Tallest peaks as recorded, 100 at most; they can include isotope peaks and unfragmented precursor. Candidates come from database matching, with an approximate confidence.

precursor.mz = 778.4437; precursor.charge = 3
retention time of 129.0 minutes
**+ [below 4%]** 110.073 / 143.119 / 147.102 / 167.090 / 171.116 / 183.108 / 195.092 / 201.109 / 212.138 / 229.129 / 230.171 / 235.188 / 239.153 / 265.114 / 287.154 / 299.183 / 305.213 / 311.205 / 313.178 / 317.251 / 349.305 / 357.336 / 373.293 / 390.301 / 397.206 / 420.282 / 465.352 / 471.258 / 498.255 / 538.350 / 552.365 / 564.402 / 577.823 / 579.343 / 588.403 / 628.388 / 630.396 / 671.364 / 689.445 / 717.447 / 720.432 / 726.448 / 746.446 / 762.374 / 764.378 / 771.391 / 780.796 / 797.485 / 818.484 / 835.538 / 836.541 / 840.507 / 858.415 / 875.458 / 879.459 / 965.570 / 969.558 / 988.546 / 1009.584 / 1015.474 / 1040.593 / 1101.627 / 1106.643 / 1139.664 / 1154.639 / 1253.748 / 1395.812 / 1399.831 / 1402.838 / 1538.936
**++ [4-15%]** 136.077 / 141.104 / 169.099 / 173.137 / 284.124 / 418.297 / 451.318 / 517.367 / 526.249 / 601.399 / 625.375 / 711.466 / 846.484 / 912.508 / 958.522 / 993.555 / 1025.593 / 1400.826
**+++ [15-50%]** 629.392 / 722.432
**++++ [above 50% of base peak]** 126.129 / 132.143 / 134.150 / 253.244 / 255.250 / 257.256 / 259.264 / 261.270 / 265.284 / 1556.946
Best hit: (tmtpro)-GGPIPADLEVASSLPSSK(tmtpro)
How sure: good, 90%
PTMs: a TMTpro tag on the N-terminus and a TMTpro tag on K18 | Elemental formula: C91[13C]14H175N21[15N]4O33 | Theoretical neutral mass: 2332.3135 Da | Error: -1.8 ppm | Measured neutral mass: 2332.309 Da
Fragment matches:
reporter ion 134.150
reporter ion 132.143
reporter ion 126.129
b4 629.392
y4 722.432
b7 912.508
y1 451.318
b8 1025.593
y3 625.375
a4 601.399
y2 538.350
b9 1154.639
b6 797.485
cleaved tag 305.213
y7 1009.584
b5 726.448
b4 M+1 630.396
y5-NH3 818.484
Probably mixed in: (tmtpro)-IVAEEFLK(tmtpro)/2 at m/z 778.98, with b2 517.367, y2 564.402, b3 588.403, y3 711.466, b4 717.447, y4 840.507, b5 846.484, y5 969.558, b6 993.555, y6 1040.593, b7 1106.643, y7 1139.664

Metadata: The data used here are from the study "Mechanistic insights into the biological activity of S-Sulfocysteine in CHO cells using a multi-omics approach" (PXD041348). The sample was sourced from Cricetulus griseus. Sample details: run type: fraction series; strain: CHO-K1 GS; material: cells; extract: tryptic peptides, high pH reversed-phase fraction; fraction: fraction 3. The protease used was trypsin. The experiment used timsTOF Pro as its mass spectrometer.